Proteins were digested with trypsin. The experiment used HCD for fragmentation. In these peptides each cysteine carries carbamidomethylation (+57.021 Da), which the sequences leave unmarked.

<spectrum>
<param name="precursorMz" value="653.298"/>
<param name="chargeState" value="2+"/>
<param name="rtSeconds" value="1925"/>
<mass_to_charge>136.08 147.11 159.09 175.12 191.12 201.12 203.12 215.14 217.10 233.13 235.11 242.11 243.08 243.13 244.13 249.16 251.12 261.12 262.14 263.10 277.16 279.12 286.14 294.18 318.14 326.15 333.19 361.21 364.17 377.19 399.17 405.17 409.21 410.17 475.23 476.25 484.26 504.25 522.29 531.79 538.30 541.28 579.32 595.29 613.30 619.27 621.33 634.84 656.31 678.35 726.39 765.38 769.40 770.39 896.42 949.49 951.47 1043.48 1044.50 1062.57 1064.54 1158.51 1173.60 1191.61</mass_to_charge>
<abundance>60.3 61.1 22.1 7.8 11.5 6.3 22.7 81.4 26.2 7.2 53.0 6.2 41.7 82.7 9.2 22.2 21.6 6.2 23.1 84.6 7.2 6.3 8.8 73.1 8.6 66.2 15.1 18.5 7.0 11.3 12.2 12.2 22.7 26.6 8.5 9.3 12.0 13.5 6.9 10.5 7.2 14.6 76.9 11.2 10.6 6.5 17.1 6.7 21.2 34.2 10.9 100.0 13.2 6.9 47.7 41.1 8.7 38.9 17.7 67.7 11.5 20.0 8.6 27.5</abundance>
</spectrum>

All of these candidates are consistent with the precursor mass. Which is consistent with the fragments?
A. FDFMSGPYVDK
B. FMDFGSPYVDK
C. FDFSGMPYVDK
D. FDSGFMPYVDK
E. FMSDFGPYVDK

Answer: A
Matched b and y fragment ions: 11 for A, 7 for B, 9 for C, 7 for D and 7 for E.

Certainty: confident, 99%
Interpreted peaks: y1+ = 147.11, y2+ = 262.14, y3+ = 361.21, y5+ = 621.33, y6+ = 678.35, y7+ = 765.38, y8+ = 896.42, y9+ = 1043.48, y10+ = 1158.51, b2+ = 263.10, b3+ = 410.17, a2+ = 235.11, internal-SGP = 242.11, internal-GPY = 318.14, Y immonium = 136.08